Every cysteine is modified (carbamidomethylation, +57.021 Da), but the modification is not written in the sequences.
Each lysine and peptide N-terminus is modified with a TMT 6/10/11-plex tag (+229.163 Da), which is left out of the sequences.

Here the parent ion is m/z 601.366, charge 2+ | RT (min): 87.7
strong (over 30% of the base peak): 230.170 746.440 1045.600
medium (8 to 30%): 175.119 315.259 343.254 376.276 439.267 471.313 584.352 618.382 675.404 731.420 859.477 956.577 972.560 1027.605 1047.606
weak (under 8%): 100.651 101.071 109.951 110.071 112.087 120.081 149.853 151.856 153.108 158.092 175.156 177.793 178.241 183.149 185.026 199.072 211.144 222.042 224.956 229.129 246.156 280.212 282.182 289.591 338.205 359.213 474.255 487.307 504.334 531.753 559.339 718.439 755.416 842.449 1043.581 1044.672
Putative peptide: IQFGAPLAR
How sure: near certain, 99%
Mods: only the fixed ones
Chemical formula: C53[13C]4H93N14[15N]O13
Explained intensity: 59%
Backbone bonds with an ion: 7 of 8
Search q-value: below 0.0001
Species: Felis catus
Measured neutral mass: 1200.717 Da
Stretches of unproven order: P6-L7
Explained peaks:
m/z 101.071: imm. Q
m/z 112.087: imm. R-NH3
m/z 120.081: imm. F
m/z 158.092: y1-NH3
m/z 175.119: y1
m/z 183.149: int. PL-CO
m/z 211.144: int. PL
m/z 229.129: y2-NH3
m/z 230.170: cleaved tag
m/z 246.156: y2
m/z 282.182: int. APL
m/z 315.259: a1
m/z 343.254: b1
m/z 439.267: y4-NH3
m/z 471.313: b2
m/z 584.352: y6
m/z 618.382: b3
m/z 675.404: b4
m/z 731.420: y7
m/z 746.440: b5
m/z 842.449: y8-NH3
m/z 859.477: y8
m/z 956.577: b7
m/z 1027.605: b8

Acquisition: The sample derives from Felis catus. Sample details: material: kidney medulla. Digestion enzyme: trypsin. MS/MS acquired on Orbitrap Fusion Lumos.